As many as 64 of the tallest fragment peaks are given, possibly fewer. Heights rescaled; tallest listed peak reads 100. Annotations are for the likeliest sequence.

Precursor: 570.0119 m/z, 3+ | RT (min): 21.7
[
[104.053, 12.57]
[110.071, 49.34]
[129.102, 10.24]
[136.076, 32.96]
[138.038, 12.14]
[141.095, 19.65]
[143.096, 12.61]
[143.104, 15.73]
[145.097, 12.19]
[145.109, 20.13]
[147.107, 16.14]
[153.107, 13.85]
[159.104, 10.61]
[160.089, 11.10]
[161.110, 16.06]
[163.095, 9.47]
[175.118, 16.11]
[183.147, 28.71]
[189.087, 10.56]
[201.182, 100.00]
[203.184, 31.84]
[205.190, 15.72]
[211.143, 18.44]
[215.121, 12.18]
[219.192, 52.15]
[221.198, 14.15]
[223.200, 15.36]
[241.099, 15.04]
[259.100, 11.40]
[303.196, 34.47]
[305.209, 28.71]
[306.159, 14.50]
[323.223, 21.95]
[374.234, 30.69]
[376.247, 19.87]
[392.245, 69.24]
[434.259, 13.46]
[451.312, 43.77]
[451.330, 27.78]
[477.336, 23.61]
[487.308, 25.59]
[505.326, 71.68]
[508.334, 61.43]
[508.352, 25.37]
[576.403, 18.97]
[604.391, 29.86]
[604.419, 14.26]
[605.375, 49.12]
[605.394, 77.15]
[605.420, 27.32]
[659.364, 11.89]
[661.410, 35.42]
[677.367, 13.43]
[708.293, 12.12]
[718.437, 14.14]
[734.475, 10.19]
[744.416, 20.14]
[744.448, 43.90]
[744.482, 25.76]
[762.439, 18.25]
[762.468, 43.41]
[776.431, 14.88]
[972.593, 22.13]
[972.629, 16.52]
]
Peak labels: 451.312 y1 +K(itraq8); 508.334 y2 +G; 605.394 y3 +P; 303.196 y3++; 392.245 b1 +(itraq8)-S; 505.326 b2 +L; 604.391 b3 +V; 661.410 b4 +G; 762.468 b5 +T; 972.593 b7 +PL; 487.308 b2-H2O; 744.448 b5-H2O; 477.336 a2; 576.403 a3; 104.053 Imm-M; 305.209 intact tag
Ranking:
1. (itraq8)-SLVGTPLMPGK(itraq8) (prob. 0.99)
Modifications: an iTRAQ 8-plex tag on the N-terminus and an iTRAQ 8-plex tag on K11
Formula: C63[13C]14H134N18[15N]2O20S
Calculated monoisotopic mass: 1707.0214 Da
Precursor error: -4.4 ppm
Cleavages seen: 9 of 10
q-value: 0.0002

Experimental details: The sample material stems from Arachis hypogaea. Conditions of this sample: run type: fraction series; material: shell; extract: high-pH reversed-phase peptide fraction; itraq channels: mixed treatment conditions. Digest: trypsin. The measurements were made on TripleTOF 5600.